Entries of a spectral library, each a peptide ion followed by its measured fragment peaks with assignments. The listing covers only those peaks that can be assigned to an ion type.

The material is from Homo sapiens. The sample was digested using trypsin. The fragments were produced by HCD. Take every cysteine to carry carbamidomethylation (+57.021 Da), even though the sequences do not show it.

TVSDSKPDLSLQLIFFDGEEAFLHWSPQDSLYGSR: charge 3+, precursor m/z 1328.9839
110.072 11 immonium H
120.081 10 immonium F
173.128 43 a2
175.119 7 y1
198.123 17 internal SK-H2O
201.123 33 b2
203.066 7 internal SD
213.087 13 internal PD
216.134 45 internal SK
272.088 6 internal SDS-H2O
288.156 8 b3
290.098 18 internal SDS
319.172 8 y3
403.179 14 b4
418.192 10 internal SDSK
472.204 18 b5-H2O
490.216 17 b5
600.302 12 b6-H2O
618.316 31 b6
682.355 83 y6
716.828 33 y12^2
830.380 32 b8
882.416 15 y15^2
1022.488 82 y9
1039.982 35 y18^2
1109.520 100 y10
1244.550 11 y21^2
1295.598 88 y11
1323.322 16 parent-NH3^3
1345.676 14 b24^2
1357.662 13 y23^2
1432.658 61 y12
1522.221 12 b27-NH3^2
1545.742 14 y13
1684.328 61 y29^2
Posterior probability: 0.99

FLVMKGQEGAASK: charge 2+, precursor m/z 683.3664
120.082 36 immonium F
129.103 50 y1-H2O
130.087 7 y1-NH3
147.113 12 y1
213.160 3 internal LV
216.135 11 y2-H2O
233.166 76 a2
234.145 22 y2
260.144 6 internal MK
261.161 100 b2
305.184 6 y3
360.230 36 b3
433.246 20 y5
553.285 11 y11^2
562.287 5 y6
673.315 4 y7-NH3
729.357 13 y8-H2O
747.366 82 y8
875.459 40 y9
1006.504 38 y10
1105.570 25 y11
Posterior probability: 0.99